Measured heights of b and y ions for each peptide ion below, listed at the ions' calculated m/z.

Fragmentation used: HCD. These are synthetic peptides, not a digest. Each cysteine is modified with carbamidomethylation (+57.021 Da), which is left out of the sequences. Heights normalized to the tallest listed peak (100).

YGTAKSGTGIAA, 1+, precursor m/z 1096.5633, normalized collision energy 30
[1007.52,64] <b11>
[936.48,100] <b10>
[823.39,42] <b9>
[775.43,15] <y9>
[766.37,52] <b8>
[704.39,41] <y8>
[665.33,30] <b7>
[608.30,72] <b6>
[521.27,60] <b5>
[393.18,44] <b4>
[322.14,37] <b3>

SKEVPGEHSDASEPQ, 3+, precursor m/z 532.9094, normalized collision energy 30
[1224.55,1] <b12>
[1137.52,1] <b11>
[1066.48,1] <b10>
[951.45,1] <b9>
[727.36,2] <b7>
[725.83,2] <b14(2+)>
[677.30,25] <b13(2+)>
[612.78,13] <b12(2+)>
[577.24,1] <y11(2+)>
[569.26,11] <b11(2+)>
[541.30,1] <b5>
[533.74,7] <b10(2+)>
[476.23,1] <b9(2+)>
[444.25,21] <b4>
[432.71,1] <b8(2+)>
[345.18,12] <b3>
[244.13,100] <y2>
[216.13,15] <b2>
[147.08,23] <y1>

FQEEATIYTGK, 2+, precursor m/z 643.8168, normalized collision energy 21
[1139.56,1] <y10>
[1083.50,1] <b9>
[1011.50,100] <y9>
[982.45,2] <b8>
[882.46,22] <y8>
[819.39,3] <b7>
[753.41,17] <y7>
[706.30,3] <b6>
[682.38,15] <y6>
[605.26,5] <b5>
[581.33,6] <y5>
[570.28,17] <y10(2+)>
[534.22,8] <b4>
[468.25,18] <y4>
[405.18,18] <b3>
[305.18,10] <y3>
[276.13,90] <b2>
[204.13,6] <y2>
[147.11,1] <y1>

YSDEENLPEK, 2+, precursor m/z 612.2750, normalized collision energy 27
[1077.44,1] <b9>
[1060.48,51] <y9>
[973.45,68] <y8>
[948.39,1] <b8>
[858.42,17] <y7>
[851.34,7] <b7>
[738.26,3] <b6>
[729.38,19] <y6>
[624.21,2] <b5>
[600.34,15] <y5>
[530.74,3] <y9(2+)>
[495.17,5] <b4>
[487.23,2] <y8(2+)>
[486.29,12] <y4>
[429.71,1] <y7(2+)>
[373.21,100] <y3>
[366.13,12] <b3>
[365.19,1] <y6(2+)>
[276.16,5] <y2>
[251.10,51] <b2>
[147.11,9] <y1>

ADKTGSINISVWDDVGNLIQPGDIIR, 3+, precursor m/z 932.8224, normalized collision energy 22
[1387.69,3] <b13>
[1195.68,16] <y11>
[1162.62,19] <y21(2+)>
[1138.66,5] <y10>
[1086.58,5] <b11>
[1064.04,21] <b20(2+)>
[1024.61,7] <y9>
[1000.01,20] <b19(2+)>
[987.51,3] <b10>
[943.47,38] <b18(2+)>
[911.53,47] <y8>
[900.48,6] <b9>
[886.93,10] <b17(2+)>
[855.94,4] <y15(2+)>
[829.90,2] <b16(2+)>
[801.39,9] <b15(2+)>
[798.45,57] <y7>
[787.39,4] <b8>
[751.86,10] <b14(2+)>
[694.35,4] <b13(2+)>
[670.39,100] <y6>
[647.88,2] <y12(2+)>
[598.34,2] <y11(2+)>
[573.34,2] <y5>
[569.83,2] <y10(2+)>
[401.29,4] <y3>
[399.73,5] <y7(2+)>
[335.70,3] <y6(2+)>
[315.17,3] <b3>
[288.20,5] <y2>
[175.12,7] <y1>

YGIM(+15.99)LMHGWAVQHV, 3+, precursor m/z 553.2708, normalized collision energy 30
[1177.59,10] <y10>
[933.47,18] <y8>
[796.41,36] <y7>
[747.87,100] <y13(2+)>
[719.36,20] <y12(2+)>
[662.82,65] <y11(2+)>
[589.30,33] <y10(2+)>
[588.77,17] <b10(2+)>
[553.31,71] <y5>
[532.76,8] <y9(2+)>
[467.24,19] <y8(2+)>
[431.70,13] <b7(2+)>
[383.20,18] <y3>
[334.18,8] <b3>
[255.15,87] <y2>
[221.09,33] <b2>
[118.09,14] <y1>

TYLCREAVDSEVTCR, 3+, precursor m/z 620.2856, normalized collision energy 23
[1324.58,2] <b11>
[1195.54,2] <b10>
[1108.51,6] <b9>
[993.48,10] <b8>
[965.44,5] <y8>
[894.41,16] <b7>
[879.40,5] <y14(2+)>
[866.37,37] <y7>
[823.38,4] <b6>
[797.87,100] <y13(2+)>
[762.85,2] <b13(2+)>
[751.34,20] <y6>
[741.33,29] <y12(2+)>
[712.33,6] <b12(2+)>
[694.33,2] <b5>
[664.31,14] <y5>
[662.80,14] <b11(2+)>
[661.31,4] <y11(2+)>
[598.27,9] <b10(2+)>
[583.26,2] <y10(2+)>
[554.76,16] <b9(2+)>
[535.27,34] <y4>
[518.74,1] <y9(2+)>
[497.24,11] <b8(2+)>
[447.71,12] <b7(2+)>
[436.20,27] <y3>
[412.19,2] <b6(2+)>
[378.20,4] <b3>
[376.17,3] <y6(2+)>
[335.15,3] <y2>
[268.14,2] <y4(2+)>
[265.12,28] <b2>
[175.12,3] <y1>

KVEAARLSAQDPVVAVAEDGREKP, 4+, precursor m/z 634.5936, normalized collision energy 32
[1170.61,8] <y11>
[1169.63,6] <b11>
[1154.60,1] <y22(2+)>
[1146.60,1] <b22(2+)>
[1071.54,14] <y10>
[1054.60,1] <b10>
[1000.51,14] <y9>
[926.54,2] <b9>
[901.44,39] <y8>
[830.40,23] <y7>
[817.96,3] <b16(2+)>
[807.43,4] <b23(3+)>
[805.41,5] <y15(2+)>
[803.09,7] <y23(3+)>
[770.07,15] <y22(3+)>
[768.43,37] <b15(2+)>
[764.74,2] <b22(3+)>
[741.38,3] <y14(2+)>
[732.91,40] <b14(2+)>
[727.05,3] <y21(3+)>
[701.36,17] <y6>
[683.87,74] <y13(2+)>
[683.38,100] <b13(2+)>
[635.34,53] <y12(2+)>
[633.84,43] <b12(2+)>
[612.34,5] <b18(3+)>
[586.33,34] <y5>
[585.81,54] <y11(2+)>
[585.32,79] <b11(2+)>
[537.28,3] <y15(3+)>
[536.28,8] <y10(2+)>
[527.80,9] <b10(2+)>
[512.62,3] <b15(3+)>
[500.76,12] <y9(2+)>
[499.29,1] <b5>
[488.94,5] <b14(3+)>
[463.77,2] <b9(2+)>
[456.25,5] <y13(3+)>
[455.92,4] <b13(3+)>
[451.22,15] <y8(2+)>
[428.26,3] <b8(2+)>
[428.25,3] <b4>
[422.90,9] <b12(3+)>
[415.70,6] <y7(2+)>
[390.88,2] <y11(3+)>
[390.55,3] <b11(3+)>
[357.21,3] <b3>
[352.20,1] <b10(3+)>
[351.18,4] <y6(2+)>
[328.20,2] <b6(2+)>
[293.67,8] <y5(2+)>
[244.17,4] <y2>
[228.17,6] <b2>
[187.11,2] <y3(2+)>
[116.07,59] <y1>

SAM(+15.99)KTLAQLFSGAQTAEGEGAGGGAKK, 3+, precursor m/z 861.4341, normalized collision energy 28
[1622.78,9] <y18>
[1475.71,26] <y17>
[1388.68,20] <y16>
[1322.68,16] <b13>
[1260.62,36] <y14>
[1194.62,14] <b11>
[1139.10,21] <y24(2+)>
[1132.56,67] <y13>
[1107.59,24] <b10>
[1075.05,45] <y23(2+)>
[1033.50,8] <b21(2+)>
[1031.51,67] <y12>
[1024.52,30] <y22(2+)>
[967.98,36] <y21(2+)>
[960.47,100] <y11>
[932.46,28] <y20(2+)>
[876.44,7] <b17(2+)>
[868.43,30] <y19(2+)>
[847.43,46] <b8>
[831.43,97] <y10>
[811.89,35] <y18(2+)>
[776.40,28] <b15(2+)>
[774.41,17] <y9>
[738.36,41] <y17(2+)>
[725.87,15] <b14(2+)>
[719.38,36] <b7>
[694.84,27] <y16(2+)>
[666.33,13] <y15(2+)>
[661.84,12] <b13(2+)>
[648.34,31] <b6>
[645.37,47] <y8>
[630.81,33] <y14(2+)>
[626.32,11] <b12(2+)>
[597.81,7] <b11(2+)>
[566.78,27] <y13(2+)>
[554.30,12] <b10(2+)>
[535.25,28] <b5>
[517.31,21] <y6>
[516.26,18] <y12(2+)>
[480.76,23] <b9(2+)>
[460.29,8] <y5>
[434.21,17] <b4>
[424.22,27] <b8(2+)>
[416.22,12] <y10(2+)>
[403.27,7] <y4>
[306.11,17] <b3>
[275.21,8] <y2>
[159.08,12] <b2>
[147.11,17] <y1>

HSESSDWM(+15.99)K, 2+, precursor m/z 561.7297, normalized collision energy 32
[985.39,87] <y8>
[976.35,12] <b8>
[898.36,33] <y7>
[829.31,18] <b7>
[769.32,20] <y6>
[682.29,7] <y5>
[643.23,90] <b6>
[595.25,5] <y4>
[528.20,7] <b5>
[488.68,3] <b8(2+)>
[480.23,34] <y3>
[441.17,10] <b4>
[354.14,16] <b3>
[294.15,20] <y2>
[225.10,100] <b2>
[147.11,60] <y1>

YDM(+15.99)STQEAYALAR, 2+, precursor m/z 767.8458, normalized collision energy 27
[1371.62,6] <y12>
[1289.54,3] <b11>
[1256.59,10] <y11>
[1176.45,3] <b10>
[1109.56,94] <y10>
[1105.41,3] <b9>
[1022.53,69] <y9>
[942.35,8] <b8>
[921.48,100] <y8>
[871.31,6] <b7>
[793.42,85] <y7>
[742.27,8] <b6>
[686.31,5] <y12(2+)>
[664.38,74] <y6>
[628.80,24] <y11(2+)>
[614.21,6] <b5>
[593.34,54] <y5>
[513.16,10] <b4>
[511.77,2] <y9(2+)>
[461.24,1] <y8(2+)>
[430.28,52] <y4>
[426.13,58] <b3>
[359.24,31] <y3>
[279.10,26] <b2>
[246.16,40] <y2>
[175.12,18] <y1>

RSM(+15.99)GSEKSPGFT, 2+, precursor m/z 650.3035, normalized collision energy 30
[1033.47,4] <b10>
[879.40,62] <b8>
[852.41,2] <y8>
[792.37,28] <b7>
[664.27,16] <b6>
[636.34,3] <y6>
[590.77,62] <b11(2+)>
[517.24,15] <b10(2+)>
[508.24,23] <y5>
[488.73,8] <b9(2+)>
[440.20,5] <b8(2+)>
[421.21,100] <y4>
[391.18,2] <b3>
[324.16,2] <y3>
[267.13,17] <y2>
[120.07,2] <y1>